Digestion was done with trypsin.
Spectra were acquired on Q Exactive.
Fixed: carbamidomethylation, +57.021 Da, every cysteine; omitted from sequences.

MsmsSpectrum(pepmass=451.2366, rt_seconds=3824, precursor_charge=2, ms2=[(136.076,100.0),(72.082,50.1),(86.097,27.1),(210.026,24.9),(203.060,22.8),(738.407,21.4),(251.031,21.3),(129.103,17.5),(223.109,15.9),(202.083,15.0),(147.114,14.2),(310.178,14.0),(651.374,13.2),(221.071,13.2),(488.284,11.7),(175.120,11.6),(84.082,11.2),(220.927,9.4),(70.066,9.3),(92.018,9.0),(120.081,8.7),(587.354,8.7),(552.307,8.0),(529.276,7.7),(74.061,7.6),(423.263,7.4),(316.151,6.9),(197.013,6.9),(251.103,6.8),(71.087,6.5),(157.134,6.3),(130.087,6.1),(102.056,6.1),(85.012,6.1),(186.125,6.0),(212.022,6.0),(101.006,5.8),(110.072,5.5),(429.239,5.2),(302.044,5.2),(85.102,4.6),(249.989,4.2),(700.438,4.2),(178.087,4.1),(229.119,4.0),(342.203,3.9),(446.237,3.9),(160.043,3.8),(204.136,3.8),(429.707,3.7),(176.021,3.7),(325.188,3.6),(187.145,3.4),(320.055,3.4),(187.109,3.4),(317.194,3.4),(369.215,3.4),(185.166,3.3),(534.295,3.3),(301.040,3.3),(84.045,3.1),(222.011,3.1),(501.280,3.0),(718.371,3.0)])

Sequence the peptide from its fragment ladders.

The precursor is at m/z 451.2366, its charge is 2+, and its neutral mass is 900.459 Da.

y ladder, starting at 19.018 for water plus a proton, read from the C-terminus:
y1 147.114: +128.096 = K
y2 310.178: +163.064 = Y
y3 423.263: +113.085 = L/I
y4 552.307: +129.044 = E
y5 651.374: +99.067 = V
y6 738.407: +87.033 = S
Step from the last y ion to MH+: 163.06 = Y

The peptide matched here is YSVELYK; its mass is calculated as 900.459 Da. The masses do not tell L from I, so that choice is not read from the ladders.

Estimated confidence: very high
Annotated peaks: 147.11 = y1 | 310.18 = y2 | 423.26 = y3 | 552.31 = y4 | 651.37 = y5 | 738.41 = y6 | 251.10 = b2 | 129.10 = y1-18 | 130.09 = y1-17 | 534.30 = y4-18 | 223.11 = a2 | 187.11 = int. SV | 229.12 = int. VE | 316.15 = int. SVE | 342.20 = int. VEL | 429.24 = int. SVEL | 72.08 = imm. V | 84.05 = imm. E-18 | 84.08 = imm. K-17 | 86.10 = imm. L/I | 102.06 = imm. E | 136.08 = imm. Y